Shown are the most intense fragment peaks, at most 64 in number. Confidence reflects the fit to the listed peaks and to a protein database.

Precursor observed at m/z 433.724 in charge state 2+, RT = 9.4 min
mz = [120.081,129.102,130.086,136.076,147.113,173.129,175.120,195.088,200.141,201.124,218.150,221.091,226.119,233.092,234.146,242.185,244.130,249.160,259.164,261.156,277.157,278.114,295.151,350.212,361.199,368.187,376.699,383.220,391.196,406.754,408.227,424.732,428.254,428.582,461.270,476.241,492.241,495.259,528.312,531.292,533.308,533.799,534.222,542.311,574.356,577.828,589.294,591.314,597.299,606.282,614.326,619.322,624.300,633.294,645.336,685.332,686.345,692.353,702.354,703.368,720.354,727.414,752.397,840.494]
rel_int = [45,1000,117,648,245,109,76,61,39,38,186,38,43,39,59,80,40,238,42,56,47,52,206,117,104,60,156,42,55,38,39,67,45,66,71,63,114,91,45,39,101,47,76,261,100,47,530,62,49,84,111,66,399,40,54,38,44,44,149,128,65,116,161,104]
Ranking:
1. YNINGASK [likely]
2. YNEKANK [unlikely]
More than one sequence is compatible with the scan.
Precursor neutral mass: 865.433 Da
Matched peaks (best match):
129.10	y1-H2O
130.09	y1-NH3
136.08	imm Y
147.11	y1
234.15	y2
278.11	b2
391.20	b3
476.24	y5
633.29	b6
686.35	y7-NH3
703.37	y7

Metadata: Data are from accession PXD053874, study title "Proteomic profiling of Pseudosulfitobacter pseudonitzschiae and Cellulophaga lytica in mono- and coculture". Species in the dataset: Cellulophaga lytica and Pseudosulfitobacter pseudonitzschiae. Experimental condition: material: cells from agar colonies; medium: RMAR agar (1.2% agar). The digest was prepared with trypsin. The peptide ions were fragmented by HCD; the mass spectrometer was Orbitrap Exploris 480.